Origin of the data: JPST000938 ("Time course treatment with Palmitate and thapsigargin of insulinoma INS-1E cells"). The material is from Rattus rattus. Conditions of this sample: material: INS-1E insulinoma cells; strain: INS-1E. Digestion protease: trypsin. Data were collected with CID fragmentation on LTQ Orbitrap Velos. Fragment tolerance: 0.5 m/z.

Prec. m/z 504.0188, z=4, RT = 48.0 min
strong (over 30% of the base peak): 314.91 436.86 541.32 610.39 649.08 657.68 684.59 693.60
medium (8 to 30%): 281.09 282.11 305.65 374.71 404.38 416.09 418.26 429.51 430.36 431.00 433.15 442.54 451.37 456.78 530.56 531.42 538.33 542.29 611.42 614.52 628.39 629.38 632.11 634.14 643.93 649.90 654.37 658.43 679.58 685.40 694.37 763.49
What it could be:
#1 (itraq8)-LIGHEEEDSAPTGVVR: fairly confident
Elemental formula: C79[13C]7H141N24[15N]O30 | Precursor mass error: -1.0 ppm | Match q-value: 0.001 | Measured neutral mass: 2012.046 Da
Annotated peaks: 628.39: y6+, 314.91: y6++, 451.37: y9++ +DSA, 418.26: b1+ +(itraq8)-L, 614.52: b8++, 657.68: b9++ +S, 693.60: b10++ +A, 649.08: b9-H2O++, 684.59: b10-H2O++, 531.42: y5+ or b2+, 629.38: y6+ M+1